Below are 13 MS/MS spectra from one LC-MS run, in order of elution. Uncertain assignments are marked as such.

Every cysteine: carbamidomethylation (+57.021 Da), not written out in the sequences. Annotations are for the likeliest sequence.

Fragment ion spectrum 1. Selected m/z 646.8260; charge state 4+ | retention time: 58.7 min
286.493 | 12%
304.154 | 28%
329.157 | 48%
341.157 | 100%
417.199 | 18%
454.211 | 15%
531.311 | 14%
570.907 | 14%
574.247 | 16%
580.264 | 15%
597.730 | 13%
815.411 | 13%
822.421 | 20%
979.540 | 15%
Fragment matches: b4 (417.20), b8²⁺ (454.21), y5 (531.31), b5 (580.26), y7 (822.42)
Call: HHAAYVNNLNVTEEK[+42.0106]YQEALAK 0.60

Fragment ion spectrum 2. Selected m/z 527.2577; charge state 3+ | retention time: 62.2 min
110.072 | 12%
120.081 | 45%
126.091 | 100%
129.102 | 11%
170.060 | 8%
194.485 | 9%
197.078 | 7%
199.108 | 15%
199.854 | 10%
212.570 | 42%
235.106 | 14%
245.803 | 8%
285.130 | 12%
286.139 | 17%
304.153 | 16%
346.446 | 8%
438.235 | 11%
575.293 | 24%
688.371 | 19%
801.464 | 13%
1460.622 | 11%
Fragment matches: imm(H) (110.07), imm(F) (120.08), imm(K(ac)-NH3) (126.09), y1-H2O (129.10), b2 (286.14), y4 (438.24), y5 (575.29), y6 (688.37), y7 (801.46)
Call: DK[+42.0106]ADFCIIHYAGK 0.90
Bond coverage: 5 of 12

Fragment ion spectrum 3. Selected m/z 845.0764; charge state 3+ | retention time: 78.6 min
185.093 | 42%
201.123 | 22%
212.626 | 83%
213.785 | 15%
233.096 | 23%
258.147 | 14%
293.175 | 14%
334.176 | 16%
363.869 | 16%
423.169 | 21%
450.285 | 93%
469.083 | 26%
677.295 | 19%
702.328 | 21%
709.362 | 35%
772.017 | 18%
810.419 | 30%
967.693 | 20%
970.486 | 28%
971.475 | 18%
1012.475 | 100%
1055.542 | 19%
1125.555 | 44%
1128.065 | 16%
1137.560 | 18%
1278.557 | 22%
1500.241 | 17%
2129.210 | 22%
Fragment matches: int(IS) (201.12), a2 (233.10), int(EK) (258.15), int(YK[+42.0106]) (334.18), y3 (450.29), b5-H2O (677.30), y6 (709.36), y7 (810.42), y17²⁺ (970.49), y9 (1012.48), y18²⁺ (1055.54), y10 (1125.56), y19-H2O²⁺ (1128.07), b10-NH3 (1278.56)
Call: EMYK[+42.0106]TDLEKDIISDTSGDFRK 0.85
Bond coverage: 7 of 20

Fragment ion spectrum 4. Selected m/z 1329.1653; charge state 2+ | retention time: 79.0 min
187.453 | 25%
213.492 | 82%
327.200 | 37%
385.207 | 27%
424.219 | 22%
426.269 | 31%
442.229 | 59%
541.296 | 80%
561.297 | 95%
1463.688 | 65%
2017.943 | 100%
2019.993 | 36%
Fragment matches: int(K[+42.0106]GV) (327.20), b3 (385.21), b4-H2O (424.22), int(K[+42.0106]GVV) (426.27), b4 (442.23), b5 (541.30), y5 (561.30), y14 (1463.69), y20 (2017.94)
Call: VDK[+42.0106]GVVPLAGTDGETTTQGLDGLSER 0.45; alternatively [+42.0106]-VDKGVVPLAGTDGETTTQGLDGLSER 0.10

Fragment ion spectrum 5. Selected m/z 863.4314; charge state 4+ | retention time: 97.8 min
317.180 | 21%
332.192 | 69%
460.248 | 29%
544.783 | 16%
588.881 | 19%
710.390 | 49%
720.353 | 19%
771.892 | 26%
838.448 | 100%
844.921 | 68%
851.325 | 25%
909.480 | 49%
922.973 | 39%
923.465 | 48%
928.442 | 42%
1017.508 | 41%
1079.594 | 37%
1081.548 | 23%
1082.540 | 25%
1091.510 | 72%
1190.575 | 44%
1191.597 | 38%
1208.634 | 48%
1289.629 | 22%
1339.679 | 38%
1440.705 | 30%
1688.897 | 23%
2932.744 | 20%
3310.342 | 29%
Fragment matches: y4 (332.19), y5 (460.25), y7 (710.39), y9 (838.45), y16²⁺ (844.92), y10 (909.48), y18²⁺ (922.97), b9 (928.44), y11 (1079.59), b10 (1091.51), b11 (1190.58), y12-NH3 (1191.60), y12 (1208.63), b12 (1289.63), y13 (1339.68), y14 (1440.71)
Call: IKWGDAGAEYVVESTGVFTTMEK[+42.0106]AGAHLQGGAK 0.90
Bond coverage: 15 of 32

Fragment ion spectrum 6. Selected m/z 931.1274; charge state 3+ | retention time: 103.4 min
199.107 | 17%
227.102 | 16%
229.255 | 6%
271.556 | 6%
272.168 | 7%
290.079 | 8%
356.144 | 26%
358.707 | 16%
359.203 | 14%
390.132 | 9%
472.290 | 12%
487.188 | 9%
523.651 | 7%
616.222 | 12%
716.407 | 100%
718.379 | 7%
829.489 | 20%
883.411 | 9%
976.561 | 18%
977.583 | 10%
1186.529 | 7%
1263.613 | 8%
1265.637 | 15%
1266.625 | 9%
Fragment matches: int(PE-CO) (199.11), int(PE) (227.10), y2 (272.17), int(CE) (290.08), int(PEE) (356.14), y6²⁺ (358.71), y3 (359.20), int(EEM) (390.13), y4 (472.29), int(PEEM) (487.19), y6 (716.41), y11²⁺ (718.38), y7 (829.49), y8 (976.56), y10 (1265.64)
Call: AVPEEMELAKEEK[+42.0106]CEFLPFLSPR 0.60; alternatively AVPEEMELAK[+42.0106]EEKCEFLPFLSPR 0.25

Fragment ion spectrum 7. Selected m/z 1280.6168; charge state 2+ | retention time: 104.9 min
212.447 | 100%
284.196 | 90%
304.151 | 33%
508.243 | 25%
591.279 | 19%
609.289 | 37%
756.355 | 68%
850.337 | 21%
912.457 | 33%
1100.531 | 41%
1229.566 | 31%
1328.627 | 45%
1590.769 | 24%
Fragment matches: b2 (284.20), y4 (508.24), y5-H2O (591.28), y5 (609.29), y6 (756.36), y8 (912.46), y10 (1100.53), y11 (1229.57), y12 (1328.63), y14 (1590.77)
Call: IK[+42.0106]WGDAGAEYVVESTGVFTTMEK 0.90
Bond coverage: 9 of 22

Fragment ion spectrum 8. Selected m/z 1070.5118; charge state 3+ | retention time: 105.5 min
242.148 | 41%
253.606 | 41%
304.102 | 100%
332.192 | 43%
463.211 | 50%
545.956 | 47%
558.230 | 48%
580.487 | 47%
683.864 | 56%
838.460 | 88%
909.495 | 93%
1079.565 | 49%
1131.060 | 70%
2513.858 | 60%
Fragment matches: int(K[+42.0106]A) (242.15), y4 (332.19), b6 (558.23), y9 (838.46), y10 (909.50), y22²⁺ (1131.06)
Call: WGDAGAEYVVESTGVFTTMEK[+42.0106]AGAHLQGGAK 0.60

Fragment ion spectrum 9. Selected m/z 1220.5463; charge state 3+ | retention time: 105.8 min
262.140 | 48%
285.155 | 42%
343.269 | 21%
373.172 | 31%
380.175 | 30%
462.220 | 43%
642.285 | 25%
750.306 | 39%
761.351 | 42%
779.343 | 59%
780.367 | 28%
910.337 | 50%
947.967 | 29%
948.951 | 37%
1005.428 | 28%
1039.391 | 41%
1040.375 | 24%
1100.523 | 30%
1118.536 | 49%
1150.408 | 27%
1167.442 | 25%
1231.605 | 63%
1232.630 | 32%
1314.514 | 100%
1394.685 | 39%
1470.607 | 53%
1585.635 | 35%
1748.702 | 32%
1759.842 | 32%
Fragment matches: y2 (262.14), int(NK[+42.0106]) (285.16), y3-H2O (373.17), b3-H2O (380.18), y4 (462.22), y6 (750.31), b6-H2O (761.35), b6 (779.34), y7 (910.34), b15-H2O²⁺ (947.97), b8 (1005.43), y8 (1039.39), b9-H2O (1100.52), b9 (1118.54), y9-NH3 (1150.41), y9 (1167.44), b10 (1231.61), y10 (1314.51), b11 (1394.69), y12 (1470.61)
Call: HPYFYAPELLYYANK[+42.0106]YNGVFQECCQAEDK 0.90
Bond coverage: 13 of 28

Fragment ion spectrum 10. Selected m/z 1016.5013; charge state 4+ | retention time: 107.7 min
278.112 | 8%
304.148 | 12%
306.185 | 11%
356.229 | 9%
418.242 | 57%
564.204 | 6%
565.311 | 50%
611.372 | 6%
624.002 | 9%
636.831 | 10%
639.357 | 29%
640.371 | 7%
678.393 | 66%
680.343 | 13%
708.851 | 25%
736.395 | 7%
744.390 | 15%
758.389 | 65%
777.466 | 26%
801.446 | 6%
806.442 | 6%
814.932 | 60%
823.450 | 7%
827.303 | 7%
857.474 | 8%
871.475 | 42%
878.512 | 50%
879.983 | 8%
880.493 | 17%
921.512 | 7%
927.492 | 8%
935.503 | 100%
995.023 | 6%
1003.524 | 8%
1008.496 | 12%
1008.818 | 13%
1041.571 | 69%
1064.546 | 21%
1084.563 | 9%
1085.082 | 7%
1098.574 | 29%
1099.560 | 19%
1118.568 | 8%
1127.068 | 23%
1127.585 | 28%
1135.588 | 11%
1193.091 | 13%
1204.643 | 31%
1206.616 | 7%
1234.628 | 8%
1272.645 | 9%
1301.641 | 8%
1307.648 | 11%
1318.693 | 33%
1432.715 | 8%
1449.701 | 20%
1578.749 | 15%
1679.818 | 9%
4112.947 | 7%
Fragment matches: int(NY) (278.11), y4 (418.24), y5 (565.31), b17³⁺ (624.00), y6 (678.39), y7 (777.47), y8 (878.51), b18-NH3²⁺ (1008.50), y9 (1041.57), b20²⁺ (1127.07), y10 (1204.64), y11-NH3 (1301.64), b23²⁺ (1307.65), y11 (1318.69), y12-NH3 (1432.72), y12 (1449.70), y13 (1578.75), y14 (1679.82)
Call: AK[+42.0106]NPWPNVDAHSGVLLQYYGMTEMNYYTVLFGVSR 0.85
Bond coverage: 13 of 34

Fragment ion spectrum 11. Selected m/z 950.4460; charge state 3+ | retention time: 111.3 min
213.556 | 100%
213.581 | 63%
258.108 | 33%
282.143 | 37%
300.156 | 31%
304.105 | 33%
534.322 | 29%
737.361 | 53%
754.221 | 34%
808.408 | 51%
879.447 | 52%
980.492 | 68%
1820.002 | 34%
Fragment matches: int(EQ) (258.11), b2-H2O (282.14), b2 (300.16), y8 (808.41), y9 (879.45), y10 (980.49)
Call: EK[+42.0106]LCYVALDFEQEMATAASSSSLEK 0.60

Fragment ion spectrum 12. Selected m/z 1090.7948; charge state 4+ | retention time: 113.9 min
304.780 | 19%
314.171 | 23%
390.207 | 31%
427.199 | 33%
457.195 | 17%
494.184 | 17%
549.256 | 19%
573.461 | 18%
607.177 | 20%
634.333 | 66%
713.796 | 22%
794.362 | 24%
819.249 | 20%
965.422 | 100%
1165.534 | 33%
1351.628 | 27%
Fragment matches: b3 (314.17), y3 (390.21), b4-H2O (427.20), y5 (634.33), y6 (794.36), y8 (965.42), y10 (1165.53), y12 (1351.63)
Call: [+42.0106]-ALSMPLNGLKEEDKEPLIELFVK[+42.0106]AGSDGESIGNCPFSQR 0.15; alternatively [+42.0106]-ALSMPLNGLK[+42.0106]EEDKEPLIELFVKAGSDGESIGNCPFSQR 0.15; alternatively [+42.0106]-ALSMPLNGLKEEDK[+42.0106]EPLIELFVKAGSDGESIGNCPFSQR 0.15; alternatively ALSMPLNGLK[+42.0106]EEDKEPLIELFVK[+42.0106]AGSDGESIGNCPFSQR 0.05

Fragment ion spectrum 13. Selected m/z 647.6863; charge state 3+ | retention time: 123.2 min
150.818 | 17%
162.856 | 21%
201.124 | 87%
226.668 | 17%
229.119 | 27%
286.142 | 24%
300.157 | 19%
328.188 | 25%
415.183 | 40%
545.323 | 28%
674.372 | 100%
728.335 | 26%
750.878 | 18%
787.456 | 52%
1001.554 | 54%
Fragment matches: a2 (201.12), b2 (229.12), int(DK[+42.0106]) (286.14), b3 (300.16), int(LVD) (328.19), b4 (415.18), y4 (545.32), y5 (674.37), y6 (787.46), y8 (1001.55)
Call: DLADELALVDVIEDK[+42.0106]LK 0.95
Bond coverage: 7 of 16

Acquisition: Sample from Homo sapiens. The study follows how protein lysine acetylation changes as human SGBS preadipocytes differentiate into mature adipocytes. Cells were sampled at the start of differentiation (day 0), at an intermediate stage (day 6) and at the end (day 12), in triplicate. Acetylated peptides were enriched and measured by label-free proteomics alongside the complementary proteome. The sample: strain: SGBS; material: differentiating adipocytes (cells); treatment: adipogenic differentiation; extract: acetyl-lysine immunoaffinity enriched peptides. The digestion used trypsin. Instrument: Q Exactive HF.